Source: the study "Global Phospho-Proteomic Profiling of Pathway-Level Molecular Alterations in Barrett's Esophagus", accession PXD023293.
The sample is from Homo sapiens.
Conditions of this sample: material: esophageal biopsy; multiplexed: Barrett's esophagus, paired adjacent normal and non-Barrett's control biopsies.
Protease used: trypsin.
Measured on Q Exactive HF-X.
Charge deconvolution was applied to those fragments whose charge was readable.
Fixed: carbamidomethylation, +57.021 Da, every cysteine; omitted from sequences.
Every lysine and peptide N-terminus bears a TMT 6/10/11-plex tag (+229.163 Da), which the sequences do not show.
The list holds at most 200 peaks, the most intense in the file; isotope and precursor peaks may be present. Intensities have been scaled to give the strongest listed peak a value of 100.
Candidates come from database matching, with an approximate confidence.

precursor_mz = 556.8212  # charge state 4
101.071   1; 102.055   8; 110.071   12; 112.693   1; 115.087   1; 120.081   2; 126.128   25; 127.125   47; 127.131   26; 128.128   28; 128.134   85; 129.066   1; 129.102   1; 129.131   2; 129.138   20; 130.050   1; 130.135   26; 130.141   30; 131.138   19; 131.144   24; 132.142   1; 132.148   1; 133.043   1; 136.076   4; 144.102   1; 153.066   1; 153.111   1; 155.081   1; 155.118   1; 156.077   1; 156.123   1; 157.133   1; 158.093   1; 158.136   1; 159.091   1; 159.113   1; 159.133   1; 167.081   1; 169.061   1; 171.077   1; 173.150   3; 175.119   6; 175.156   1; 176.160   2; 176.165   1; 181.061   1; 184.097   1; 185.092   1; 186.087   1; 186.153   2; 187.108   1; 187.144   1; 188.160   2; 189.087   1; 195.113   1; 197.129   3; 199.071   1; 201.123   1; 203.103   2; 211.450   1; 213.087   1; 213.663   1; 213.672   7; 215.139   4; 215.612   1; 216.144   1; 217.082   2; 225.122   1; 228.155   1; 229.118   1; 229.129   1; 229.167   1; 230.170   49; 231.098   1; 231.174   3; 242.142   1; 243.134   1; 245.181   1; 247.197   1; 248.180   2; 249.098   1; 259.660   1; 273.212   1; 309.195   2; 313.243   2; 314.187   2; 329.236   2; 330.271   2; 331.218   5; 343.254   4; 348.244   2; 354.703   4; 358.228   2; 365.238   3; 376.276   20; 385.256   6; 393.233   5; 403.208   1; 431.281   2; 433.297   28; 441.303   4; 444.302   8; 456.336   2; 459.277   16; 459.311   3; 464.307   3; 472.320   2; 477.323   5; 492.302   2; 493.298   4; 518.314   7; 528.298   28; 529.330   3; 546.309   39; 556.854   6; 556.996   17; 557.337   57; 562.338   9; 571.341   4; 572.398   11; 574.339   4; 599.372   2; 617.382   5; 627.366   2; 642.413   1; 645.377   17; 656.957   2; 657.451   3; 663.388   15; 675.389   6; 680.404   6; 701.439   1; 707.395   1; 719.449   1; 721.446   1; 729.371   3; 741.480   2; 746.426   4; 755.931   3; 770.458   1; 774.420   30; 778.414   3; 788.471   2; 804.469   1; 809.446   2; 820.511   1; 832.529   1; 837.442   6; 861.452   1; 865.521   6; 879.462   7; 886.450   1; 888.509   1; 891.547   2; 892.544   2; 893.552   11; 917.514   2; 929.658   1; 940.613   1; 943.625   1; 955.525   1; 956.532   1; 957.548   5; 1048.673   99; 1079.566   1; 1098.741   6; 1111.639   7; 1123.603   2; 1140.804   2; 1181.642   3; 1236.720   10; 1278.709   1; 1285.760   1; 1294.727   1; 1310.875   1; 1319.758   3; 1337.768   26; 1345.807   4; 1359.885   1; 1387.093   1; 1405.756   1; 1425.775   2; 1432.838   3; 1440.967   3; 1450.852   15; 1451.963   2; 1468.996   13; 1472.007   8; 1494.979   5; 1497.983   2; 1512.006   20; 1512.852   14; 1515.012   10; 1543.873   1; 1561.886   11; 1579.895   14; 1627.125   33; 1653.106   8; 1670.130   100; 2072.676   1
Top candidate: TQSVEITKTDTEGK (secure, 99%)
Theoretical neutral mass: 2223.2567 Da
Explained intensity: 53%
Bond coverage: 13 of 13
From protein: CD2-associated protein (CD2AP, Q9Y5K6)
Precursor neutral mass: 2223.256 Da
Matched peaks: 101.071: immonium Q, 102.055: immonium E, 126.128: reporter ion, 127.125: reporter ion, 127.131: reporter ion, 128.128: reporter ion, 128.134: reporter ion, 129.131: reporter ion, 129.138: reporter ion, 130.135: reporter ion, 130.141: reporter ion, 131.138: reporter ion, 131.144: reporter ion, 132.142: reporter ion M+1, 132.148: reporter ion M+1, 230.170: intact tag, 231.174: intact tag M+1, 331.218: b1, 376.276: y1, 431.281: a2, 433.297: y2, 459.277: b2, 518.314: a3, 528.298: b3-H2O, 546.309: b3, 562.338: y3, 572.398: internal ITK, 574.339: internal KTD, 617.382: a4, 627.366: b4-H2O, 645.377: b4, 663.388: y4, 675.389: internal TKTD, 701.439: internal EITK, 746.426: a5, 774.420: b5, 778.414: y5, 861.452: y6-H2O, 879.462: y6, 1236.720: y7, 1319.758: y8-H2O, 1337.768: y8, 1345.807: b8, 1432.838: y9-H2O, 1450.852: y9, 1543.873: b10-H2O, 1561.886: b10, 1579.895: y10